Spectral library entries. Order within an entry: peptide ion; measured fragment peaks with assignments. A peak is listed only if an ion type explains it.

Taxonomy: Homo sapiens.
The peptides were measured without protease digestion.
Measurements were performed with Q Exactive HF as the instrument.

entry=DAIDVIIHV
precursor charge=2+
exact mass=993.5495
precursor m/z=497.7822
72.081:15 = Imm-V
86.097:100 = Imm-L/I
88.040:4 = a1
110.072:20 = Imm-H
118.087:3 = y1
159.076:25 = a2
187.071:17 = b2
201.123:2 = int(ID-CO)
215.103:5 = int(DV)
229.117:3 = int(ID)
237.135:3 = y2-H2O
251.150:6 = int(IH)
255.145:36 = y2
328.186:11 = int(IDV)
368.229:7 = y3
441.270:4 = int(IDVI)
481.310:4 = y4
580.384:3 = y5
695.409:7 = y6
How sure: very high